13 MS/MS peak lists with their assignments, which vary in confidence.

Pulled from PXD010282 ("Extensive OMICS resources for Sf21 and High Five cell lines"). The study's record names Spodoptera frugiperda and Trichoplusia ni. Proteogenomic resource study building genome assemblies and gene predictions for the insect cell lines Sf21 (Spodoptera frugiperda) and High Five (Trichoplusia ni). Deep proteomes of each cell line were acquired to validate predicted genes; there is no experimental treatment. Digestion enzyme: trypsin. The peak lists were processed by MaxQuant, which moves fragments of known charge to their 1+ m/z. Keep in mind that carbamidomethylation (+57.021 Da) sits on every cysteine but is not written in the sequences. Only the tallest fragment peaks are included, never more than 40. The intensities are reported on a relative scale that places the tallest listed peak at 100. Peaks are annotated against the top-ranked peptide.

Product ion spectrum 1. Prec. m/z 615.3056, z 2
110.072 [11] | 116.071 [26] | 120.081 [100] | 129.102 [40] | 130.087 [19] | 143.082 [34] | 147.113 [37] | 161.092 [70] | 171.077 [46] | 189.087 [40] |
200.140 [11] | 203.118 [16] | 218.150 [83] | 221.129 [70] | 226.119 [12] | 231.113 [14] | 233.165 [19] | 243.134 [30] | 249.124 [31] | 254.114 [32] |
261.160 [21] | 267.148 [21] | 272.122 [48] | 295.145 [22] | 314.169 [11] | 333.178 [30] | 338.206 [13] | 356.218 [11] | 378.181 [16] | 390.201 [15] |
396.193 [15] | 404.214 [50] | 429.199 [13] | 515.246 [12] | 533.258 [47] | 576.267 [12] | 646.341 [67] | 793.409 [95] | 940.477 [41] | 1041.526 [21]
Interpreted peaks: {"imm F": 120.08, "y7": 793.41, "y2": 218.15, "a2": 161.09, "int. TF-CO": 221.13, "y6": 646.34, "y4": 404.21, "b3-H2O": 272.12, "y5": 533.26, "b2-H2O": 171.08, "y8": 940.48, "b2": 189.09, "y1-H2O": 129.10, "y1": 147.11, "int. TF": 249.12, "y3": 333.18, "int. LE": 243.13, "int. FF": 295.15, "int. FF-CO": 267.15, "int. FL": 261.16, "y9": 1041.53, "y1-NH3": 130.09, "int. FL-CO": 233.17, "int. TFF-H2O": 378.18, "int. FLE": 390.20, "int. TFF": 396.19, "int. TF-H2O": 231.11, "int. LEAD": 429.20, "y5-H2O": 515.25, "y2-H2O": 200.14, "int. LEA": 314.17}
Best match: TSTFFLEADAK
Certainty: 99%
Next best: nothing close
Bonds covered: 9 of 10; Neutral mass: 1228.597 Da

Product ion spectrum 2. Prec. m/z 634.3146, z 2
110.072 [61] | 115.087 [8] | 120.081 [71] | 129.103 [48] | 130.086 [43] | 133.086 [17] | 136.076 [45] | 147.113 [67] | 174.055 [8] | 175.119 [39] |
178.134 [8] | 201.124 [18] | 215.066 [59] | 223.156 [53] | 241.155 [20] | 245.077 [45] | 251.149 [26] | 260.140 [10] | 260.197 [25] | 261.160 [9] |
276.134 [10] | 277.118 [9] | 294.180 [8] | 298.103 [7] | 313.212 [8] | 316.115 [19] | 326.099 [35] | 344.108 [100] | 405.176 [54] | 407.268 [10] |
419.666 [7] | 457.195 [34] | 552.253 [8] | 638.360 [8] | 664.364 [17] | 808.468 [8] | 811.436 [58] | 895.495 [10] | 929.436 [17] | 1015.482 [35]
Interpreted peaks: {"b3": 344.11, "imm F": 120.08, "y1": 147.11, "b2": 215.07, "y6": 811.44, "int. FEQ": 405.18, "y1-H2O": 129.10, "int. DE": 245.08, "y1-NH3": 130.09, "b3-H2O": 326.10, "b4": 457.20, "y2": 260.20, "a3": 316.12, "y5": 664.36, "y3": 407.27, "int. QF": 276.13, "int. FE": 277.12, "int. LF": 261.16}
Best match: [+27.9949]-ADELFEQFIK
Certainty: 80%
Next best: nothing close
Neutral mass: 1266.615 Da

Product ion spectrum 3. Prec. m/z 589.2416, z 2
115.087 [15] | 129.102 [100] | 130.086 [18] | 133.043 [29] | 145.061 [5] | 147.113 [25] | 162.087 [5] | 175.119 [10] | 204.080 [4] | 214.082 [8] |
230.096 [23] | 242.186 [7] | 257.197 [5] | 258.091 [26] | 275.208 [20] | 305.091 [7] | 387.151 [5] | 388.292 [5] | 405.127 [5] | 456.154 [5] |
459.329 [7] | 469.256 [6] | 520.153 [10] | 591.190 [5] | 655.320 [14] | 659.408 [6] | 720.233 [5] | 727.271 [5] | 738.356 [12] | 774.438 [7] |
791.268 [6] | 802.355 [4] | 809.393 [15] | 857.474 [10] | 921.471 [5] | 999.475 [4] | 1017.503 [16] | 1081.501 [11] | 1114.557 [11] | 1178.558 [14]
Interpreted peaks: {"imm C(cam)": 133.04, "y7-CH4SO": 809.39, "y5": 655.32, "y6-CH4SO": 738.36, "y1": 175.12, "b3": 305.09, "y3": 469.26, "b2": 145.06, "y6": 802.36}
Best match: SGCAM[+15.9949]GEFFR
Certainty: 90%
Next best: nothing close
Bonds covered: 6 of 9; Neutral mass: 1176.469 Da

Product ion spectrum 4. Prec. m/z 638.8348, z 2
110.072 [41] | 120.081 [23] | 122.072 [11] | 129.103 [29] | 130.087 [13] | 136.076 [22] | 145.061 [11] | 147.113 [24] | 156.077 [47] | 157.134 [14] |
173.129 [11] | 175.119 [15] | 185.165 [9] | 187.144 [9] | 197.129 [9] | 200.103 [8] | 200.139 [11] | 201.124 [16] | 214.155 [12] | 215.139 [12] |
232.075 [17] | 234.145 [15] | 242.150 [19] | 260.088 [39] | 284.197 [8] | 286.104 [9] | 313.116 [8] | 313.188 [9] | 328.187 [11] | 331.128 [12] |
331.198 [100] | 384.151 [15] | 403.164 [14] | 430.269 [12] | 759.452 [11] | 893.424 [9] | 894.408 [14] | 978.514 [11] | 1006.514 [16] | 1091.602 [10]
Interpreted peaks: {"y1-H2O": 129.10, "y1": 147.11, "y2": 234.15, "y8": 894.41, "y1-NH3": 130.09, "b3": 284.20}
Best match: IGIVTDLDTN[+0.9840]SK
Certainty: 70%
Next best: nothing close
Neutral mass: 1275.655 Da

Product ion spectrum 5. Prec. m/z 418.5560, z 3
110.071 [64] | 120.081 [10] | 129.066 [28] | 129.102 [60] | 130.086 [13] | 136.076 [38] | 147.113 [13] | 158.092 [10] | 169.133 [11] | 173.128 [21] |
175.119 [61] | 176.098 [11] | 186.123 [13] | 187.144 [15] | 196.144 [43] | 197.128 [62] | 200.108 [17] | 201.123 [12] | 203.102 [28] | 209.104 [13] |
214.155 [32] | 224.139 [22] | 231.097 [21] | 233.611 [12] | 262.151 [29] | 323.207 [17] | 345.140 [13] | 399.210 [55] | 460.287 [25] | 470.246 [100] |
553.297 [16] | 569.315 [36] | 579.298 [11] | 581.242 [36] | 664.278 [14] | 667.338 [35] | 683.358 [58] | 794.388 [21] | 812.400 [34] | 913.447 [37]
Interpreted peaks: {"y4": 470.25, "imm H": 110.07, "y1": 175.12, "y6": 683.36, "y3": 399.21, "y8": 913.45, "y5": 569.32, "b6-H2O": 667.34, "y7": 812.40, "y2": 262.15, "int. TE-CO": 203.10, "int. TE": 231.10, "y7-H2O": 794.39, "y3^2": 200.11, "b3-H2O": 323.21, "b5-H2O": 553.30, "int. AH": 209.10, "int. TEN": 345.14, "y1-NH3": 158.09}
Best match: QVITENVAHSR
Certainty: 60%
Next best: QIVTENVAHSR - 25%
More than one peptide fits the precursor and some of the fragments.
Neutral mass: 1252.646 Da

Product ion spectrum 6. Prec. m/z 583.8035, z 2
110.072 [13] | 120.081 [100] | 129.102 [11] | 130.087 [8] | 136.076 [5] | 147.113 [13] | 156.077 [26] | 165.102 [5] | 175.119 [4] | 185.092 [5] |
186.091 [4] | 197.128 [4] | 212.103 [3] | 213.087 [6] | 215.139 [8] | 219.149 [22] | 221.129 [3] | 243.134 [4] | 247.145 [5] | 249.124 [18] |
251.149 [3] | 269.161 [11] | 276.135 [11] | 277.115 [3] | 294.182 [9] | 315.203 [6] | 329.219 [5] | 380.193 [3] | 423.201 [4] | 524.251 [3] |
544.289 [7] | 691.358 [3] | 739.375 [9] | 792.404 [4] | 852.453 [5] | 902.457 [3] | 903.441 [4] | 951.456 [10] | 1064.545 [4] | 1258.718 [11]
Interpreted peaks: {"imm F": 120.08, "y1": 156.08, "a2": 219.15, "int. TF": 249.12, "imm H": 110.07, "y2": 269.16, "int. FQ": 276.14, "y4": 544.29, "b2": 247.15, "int. FFQ": 423.20, "y6": 792.40, "y7-NH3": 903.44, "y5": 691.36, "y7-H2O": 902.46, "int. FQTF": 524.25, "y3-NH3": 380.19, "y2-H2O": 251.15, "int. TF-CO": 221.13}
Best match: VFQTFFQLH
Certainty: 99%
Next best: nothing close
Bonds covered: 6 of 8; Neutral mass: 1165.592 Da

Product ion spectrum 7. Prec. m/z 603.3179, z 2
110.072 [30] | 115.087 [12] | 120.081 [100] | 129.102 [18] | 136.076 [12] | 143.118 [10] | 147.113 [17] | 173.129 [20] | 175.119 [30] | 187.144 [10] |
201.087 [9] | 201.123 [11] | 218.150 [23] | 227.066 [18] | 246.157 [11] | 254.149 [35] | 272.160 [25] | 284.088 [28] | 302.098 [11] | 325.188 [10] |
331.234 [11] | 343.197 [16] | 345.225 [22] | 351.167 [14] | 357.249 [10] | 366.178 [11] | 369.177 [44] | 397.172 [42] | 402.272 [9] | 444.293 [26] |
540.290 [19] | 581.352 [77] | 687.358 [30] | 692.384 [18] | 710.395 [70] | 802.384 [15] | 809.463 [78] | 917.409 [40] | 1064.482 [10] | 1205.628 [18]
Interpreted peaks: {"y7": 809.46, "y5": 581.35, "y6": 710.40, "a4": 369.18, "b4": 397.17, "y1": 175.12, "imm H": 110.07, "b3": 284.09, "y4": 444.29, "y3": 345.23, "y6-H2O": 692.38, "prec": 1205.63, "b2": 227.07, "y2": 246.16, "int. VEH": 366.18}
Best match: EN[-17.0265]GIVEHVVAR
Certainty: 70%
Next best: nothing close
Neutral mass: 1204.621 Da

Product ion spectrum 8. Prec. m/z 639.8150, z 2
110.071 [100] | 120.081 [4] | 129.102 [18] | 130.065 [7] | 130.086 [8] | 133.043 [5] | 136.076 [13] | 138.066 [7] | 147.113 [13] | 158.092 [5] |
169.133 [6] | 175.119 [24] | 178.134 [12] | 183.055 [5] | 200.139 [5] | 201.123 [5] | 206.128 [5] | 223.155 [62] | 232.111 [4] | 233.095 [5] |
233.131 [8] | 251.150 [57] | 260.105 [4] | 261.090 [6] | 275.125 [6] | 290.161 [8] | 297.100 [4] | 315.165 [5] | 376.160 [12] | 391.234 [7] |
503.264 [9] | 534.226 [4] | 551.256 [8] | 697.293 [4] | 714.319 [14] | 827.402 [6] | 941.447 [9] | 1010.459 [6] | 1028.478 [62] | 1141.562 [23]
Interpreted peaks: {"imm H": 110.07, "y8": 1028.48, "a2": 223.16, "b2": 251.15, "y1": 175.12, "y9": 1141.56, "y5": 714.32, "imm Y": 136.08, "y2-NH3": 376.16, "y7": 941.45, "y4": 551.26, "y8-H2O": 1010.46, "y6": 827.40, "int. LS": 201.12, "y1-NH3": 158.09, "int. LSN": 315.17, "y4-NH3": 534.23, "y5-NH3": 697.29}
Best match: HLSNLYGTW[+31.9898]R
Certainty: 90%
Next best: nothing close
Bonds covered: 7 of 9; Neutral mass: 1277.615 Da

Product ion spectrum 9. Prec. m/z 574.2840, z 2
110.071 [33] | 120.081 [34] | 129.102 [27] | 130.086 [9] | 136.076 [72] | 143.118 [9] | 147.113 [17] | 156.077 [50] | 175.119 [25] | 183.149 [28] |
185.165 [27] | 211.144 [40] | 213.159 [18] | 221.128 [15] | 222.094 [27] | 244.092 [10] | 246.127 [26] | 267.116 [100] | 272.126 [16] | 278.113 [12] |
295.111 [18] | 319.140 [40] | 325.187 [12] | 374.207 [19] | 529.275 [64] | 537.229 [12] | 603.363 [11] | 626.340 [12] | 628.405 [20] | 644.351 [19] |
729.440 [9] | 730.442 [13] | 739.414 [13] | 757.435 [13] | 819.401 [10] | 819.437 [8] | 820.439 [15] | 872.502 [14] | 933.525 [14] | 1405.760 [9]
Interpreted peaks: {"a2": 267.12, "imm Y": 136.08, "y4": 529.28, "y1": 156.08, "int. PL": 211.14, "y2": 319.14, "imm H": 110.07, "int. PL-CO": 183.15, "int. PLY": 374.21, "b2": 295.11, "y6": 739.41, "int. NPL": 325.19, "int. YN": 278.11}
Best match: MYNPLPLYH
Certainty: 99%
Next best: nothing close
Bonds covered: 5 of 8; Neutral mass: 1146.553 Da

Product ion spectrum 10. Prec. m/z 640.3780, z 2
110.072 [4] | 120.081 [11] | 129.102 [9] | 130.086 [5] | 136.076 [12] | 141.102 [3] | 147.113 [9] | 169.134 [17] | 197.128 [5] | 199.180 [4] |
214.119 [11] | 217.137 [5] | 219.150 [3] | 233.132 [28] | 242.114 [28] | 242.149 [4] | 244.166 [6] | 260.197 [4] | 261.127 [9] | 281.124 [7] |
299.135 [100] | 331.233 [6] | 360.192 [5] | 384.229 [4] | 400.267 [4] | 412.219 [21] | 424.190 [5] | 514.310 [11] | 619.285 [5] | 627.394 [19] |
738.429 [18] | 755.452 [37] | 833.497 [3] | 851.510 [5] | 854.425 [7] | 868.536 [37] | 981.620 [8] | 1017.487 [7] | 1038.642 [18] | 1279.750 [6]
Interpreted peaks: {"b3": 299.14, "y7": 868.54, "y6": 755.45, "b2": 242.11, "b4": 412.22, "y5": 627.39, "y6-NH3": 738.43, "y9": 1038.64, "y4": 514.31, "a2": 214.12, "y1-H2O": 129.10, "y1": 147.11, "y8": 981.62, "b3-H2O": 281.12, "y2": 244.17, "prec": 1279.75, "y1-NH3": 130.09, "y7-NH3": 851.51, "int. IQ": 242.15, "y3": 400.27}
Best match: [+27.9949]-NVGLIQLNRPK
Certainty: 90%
Next best: nothing close
Bonds covered: 9 of 10; Neutral mass: 1278.741 Da

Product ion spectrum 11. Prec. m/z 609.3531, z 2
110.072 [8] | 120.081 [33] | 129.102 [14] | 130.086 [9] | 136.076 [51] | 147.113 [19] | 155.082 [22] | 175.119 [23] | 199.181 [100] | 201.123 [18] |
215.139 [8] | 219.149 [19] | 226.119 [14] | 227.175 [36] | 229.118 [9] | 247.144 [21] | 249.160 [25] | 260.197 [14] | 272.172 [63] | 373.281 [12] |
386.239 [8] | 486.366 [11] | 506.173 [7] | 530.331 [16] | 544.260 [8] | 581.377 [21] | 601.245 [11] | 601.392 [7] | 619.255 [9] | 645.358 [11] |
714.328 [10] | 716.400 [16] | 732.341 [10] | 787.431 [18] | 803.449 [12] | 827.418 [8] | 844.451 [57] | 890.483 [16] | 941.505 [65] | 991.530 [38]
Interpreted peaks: {"a2": 199.18, "y9": 991.53, "b2": 227.18, "y1": 147.11, "y8": 890.48, "y1-H2O": 129.10, "y2": 260.20, "y3": 373.28, "y7": 803.45, "y4": 486.37, "b7-H2O": 714.33, "b7": 732.34, "y1-NH3": 130.09, "b8-H2O": 827.42, "y5": 601.39}
Best match: ILTSSDDLLIK
Certainty: 99%
Next best: nothing close
Bonds covered: 8 of 10; Neutral mass: 1216.692 Da

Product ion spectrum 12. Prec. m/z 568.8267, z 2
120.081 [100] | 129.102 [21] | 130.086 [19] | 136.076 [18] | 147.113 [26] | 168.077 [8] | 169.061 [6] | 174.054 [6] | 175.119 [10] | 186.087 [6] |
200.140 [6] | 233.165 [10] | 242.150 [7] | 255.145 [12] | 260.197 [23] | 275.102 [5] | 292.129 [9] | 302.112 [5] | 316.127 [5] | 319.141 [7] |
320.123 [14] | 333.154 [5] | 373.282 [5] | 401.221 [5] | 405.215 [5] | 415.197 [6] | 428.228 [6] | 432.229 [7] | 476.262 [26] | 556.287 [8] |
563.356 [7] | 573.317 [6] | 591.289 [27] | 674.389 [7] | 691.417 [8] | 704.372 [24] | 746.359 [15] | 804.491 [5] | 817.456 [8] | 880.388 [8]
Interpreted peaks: {"imm F": 120.08, "y1": 147.11, "y2": 260.20, "y1-H2O": 129.10, "y1-NH3": 130.09, "b6-H2O": 746.36, "b5-H2O": 556.29, "b2-H2O": 168.08, "y5": 691.42, "y4": 563.36, "int. QW[+3.9949]": 319.14, "y5-NH3": 674.39, "int. LQ": 242.15, "b2": 186.09, "b4-H2O": 428.23, "b2-NH3": 169.06, "y3": 373.28, "b3-NH3": 316.13, "b3": 333.15, "y6": 804.49}
Best match: QGFLQW[+3.9949]ILK
Certainty: 90%
Next best: nothing close
Bonds covered: 7 of 8; Neutral mass: 1135.639 Da

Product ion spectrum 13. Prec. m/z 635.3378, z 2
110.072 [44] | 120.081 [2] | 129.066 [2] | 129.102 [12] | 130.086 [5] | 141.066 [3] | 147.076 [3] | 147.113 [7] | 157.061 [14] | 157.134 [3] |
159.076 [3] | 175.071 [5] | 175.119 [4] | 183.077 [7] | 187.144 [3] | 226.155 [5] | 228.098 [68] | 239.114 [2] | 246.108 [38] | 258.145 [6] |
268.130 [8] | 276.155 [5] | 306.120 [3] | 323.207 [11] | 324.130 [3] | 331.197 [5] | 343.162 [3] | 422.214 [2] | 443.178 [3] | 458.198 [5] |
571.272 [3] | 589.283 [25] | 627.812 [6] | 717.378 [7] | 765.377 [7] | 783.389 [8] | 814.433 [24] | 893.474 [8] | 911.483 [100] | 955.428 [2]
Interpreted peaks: {"y8": 911.48, "b3-H2O": 228.10, "b3": 246.11, "y5": 589.28, "y7": 814.43, "b2-H2O": 157.06, "y1-H2O": 129.10, "int. PPK": 323.21, "y8-H2O": 893.47, "y6": 717.38, "y1": 147.11, "y2-H2O": 258.15, "int. PK": 226.16, "y2": 276.16, "y1-NH3": 130.09, "b2": 175.07, "int. SA": 159.08, "y5-H2O": 571.27, "int. PSEE": 443.18, "a2": 147.08, "int. SA-H2O": 141.07}
Best match: SSALPPKPSEEK
Certainty: 99%
Next best: nothing close
Bonds covered: 8 of 11; Neutral mass: 1268.661 Da